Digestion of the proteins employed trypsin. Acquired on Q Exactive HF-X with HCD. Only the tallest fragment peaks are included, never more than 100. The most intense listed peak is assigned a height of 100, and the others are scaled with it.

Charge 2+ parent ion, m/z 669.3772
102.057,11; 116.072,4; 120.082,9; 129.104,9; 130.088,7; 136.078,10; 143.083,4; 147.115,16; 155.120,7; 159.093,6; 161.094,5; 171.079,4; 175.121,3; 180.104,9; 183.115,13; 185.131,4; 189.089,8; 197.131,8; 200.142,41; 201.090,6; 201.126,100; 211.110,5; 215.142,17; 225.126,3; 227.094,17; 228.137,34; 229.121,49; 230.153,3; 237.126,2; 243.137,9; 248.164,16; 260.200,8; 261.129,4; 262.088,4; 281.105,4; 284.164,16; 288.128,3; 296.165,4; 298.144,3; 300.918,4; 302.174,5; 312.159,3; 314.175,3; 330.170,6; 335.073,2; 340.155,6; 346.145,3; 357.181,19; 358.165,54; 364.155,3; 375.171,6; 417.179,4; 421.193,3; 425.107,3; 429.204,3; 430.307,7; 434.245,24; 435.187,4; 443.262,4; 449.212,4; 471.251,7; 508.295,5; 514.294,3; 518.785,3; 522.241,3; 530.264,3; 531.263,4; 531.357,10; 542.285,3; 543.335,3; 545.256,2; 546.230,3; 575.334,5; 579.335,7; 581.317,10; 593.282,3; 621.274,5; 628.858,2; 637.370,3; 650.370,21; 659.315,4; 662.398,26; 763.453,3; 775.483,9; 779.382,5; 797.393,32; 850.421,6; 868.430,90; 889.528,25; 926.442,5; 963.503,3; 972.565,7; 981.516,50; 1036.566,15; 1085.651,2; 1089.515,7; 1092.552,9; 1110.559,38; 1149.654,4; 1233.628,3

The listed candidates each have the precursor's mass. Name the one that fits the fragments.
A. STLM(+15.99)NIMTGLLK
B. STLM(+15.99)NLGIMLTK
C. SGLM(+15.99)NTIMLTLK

STLM(+15.99)NIMTGLLK, candidate A.

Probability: 0.90
What each peak is: y1 147.115, y2 260.200, y4 430.307, y5 531.357, y6 662.398, y7 775.483, y8 889.528, y9 1036.566, y9^2+ 518.785, y10 1149.654, y10^2+ 575.334, b2 189.089, b3 302.174, b4 449.212, y1-H2O 129.104, y1-NH3 130.088, y9-CH4SO 972.565, y10-CH4SO 1085.651, b2-H2O 171.079, b3-H2O 284.164, b5-NH3 546.230, b6-NH3 659.315, a2 161.094, p-CH4SO^2+ 637.370